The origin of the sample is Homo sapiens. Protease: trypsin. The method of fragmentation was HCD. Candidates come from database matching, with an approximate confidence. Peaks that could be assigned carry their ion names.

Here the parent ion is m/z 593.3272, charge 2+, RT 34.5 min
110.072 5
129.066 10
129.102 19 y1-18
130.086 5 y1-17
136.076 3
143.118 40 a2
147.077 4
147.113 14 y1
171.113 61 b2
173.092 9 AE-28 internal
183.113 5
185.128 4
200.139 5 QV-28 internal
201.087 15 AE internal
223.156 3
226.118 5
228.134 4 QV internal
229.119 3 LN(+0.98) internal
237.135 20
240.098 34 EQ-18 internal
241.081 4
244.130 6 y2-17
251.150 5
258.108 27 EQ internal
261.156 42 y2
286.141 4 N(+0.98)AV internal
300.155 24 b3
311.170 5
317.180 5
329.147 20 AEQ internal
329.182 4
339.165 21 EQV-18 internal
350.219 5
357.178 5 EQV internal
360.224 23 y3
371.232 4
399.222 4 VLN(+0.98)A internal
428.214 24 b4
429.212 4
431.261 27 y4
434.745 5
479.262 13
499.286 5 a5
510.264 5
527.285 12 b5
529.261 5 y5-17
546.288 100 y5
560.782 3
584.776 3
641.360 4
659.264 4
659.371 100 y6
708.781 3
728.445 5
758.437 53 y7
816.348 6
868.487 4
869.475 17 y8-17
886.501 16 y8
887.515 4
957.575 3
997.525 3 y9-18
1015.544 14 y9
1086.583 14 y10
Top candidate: VAEQVLN(+0.98)AVNK, 99%
Modifications: deamidation on N7 | Error: -0.2 ppm | Protein: Retinoid-inducible serine carboxypeptidase (SCPEP1, Q9HB40) | Position in protein: 233-243 | Taxon: Homo sapiens | Measured neutral mass: 1184.640 Da | Order taken from the database: none